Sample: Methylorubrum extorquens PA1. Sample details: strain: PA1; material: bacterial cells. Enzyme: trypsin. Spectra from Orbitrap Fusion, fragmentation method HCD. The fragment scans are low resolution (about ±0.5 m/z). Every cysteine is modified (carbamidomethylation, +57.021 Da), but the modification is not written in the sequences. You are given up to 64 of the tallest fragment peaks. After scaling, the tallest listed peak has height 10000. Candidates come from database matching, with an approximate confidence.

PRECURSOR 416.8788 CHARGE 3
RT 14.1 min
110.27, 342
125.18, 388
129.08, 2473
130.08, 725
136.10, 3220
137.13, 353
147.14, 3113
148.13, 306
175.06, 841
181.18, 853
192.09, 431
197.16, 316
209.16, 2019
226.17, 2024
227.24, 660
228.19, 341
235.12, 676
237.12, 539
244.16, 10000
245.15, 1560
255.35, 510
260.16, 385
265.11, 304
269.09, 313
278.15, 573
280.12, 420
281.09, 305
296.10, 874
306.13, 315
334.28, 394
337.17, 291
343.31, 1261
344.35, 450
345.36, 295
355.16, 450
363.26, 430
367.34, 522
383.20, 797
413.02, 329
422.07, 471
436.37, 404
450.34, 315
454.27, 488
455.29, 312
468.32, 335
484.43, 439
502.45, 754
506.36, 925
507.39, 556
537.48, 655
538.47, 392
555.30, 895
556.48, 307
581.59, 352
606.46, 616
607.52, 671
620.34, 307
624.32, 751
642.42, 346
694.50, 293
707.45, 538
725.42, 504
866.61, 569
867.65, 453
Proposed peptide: SSAHATSTYVPK
Estimated confidence: very strong, 99%
PTMs: none; Calculated mass: 1247.6146 Da; Mass error: -0.0 ppm; Bonds covered: 10 of 11; Observed mass: 1247.615 Da
Fragment annotation:
129.08	y1-H2O+
136.10	Imm-Y
147.14	y1+
175.06	b2+
226.17	y2-H2O+
244.16	y2+
278.15	b6++
343.31	y3+
383.20	b4+
454.27	b5+
502.45	y9++
506.36	y4+
555.30	b6+
556.48	b6+ iso1
624.32	b7-H2O+
642.42	b7+
694.50	y6+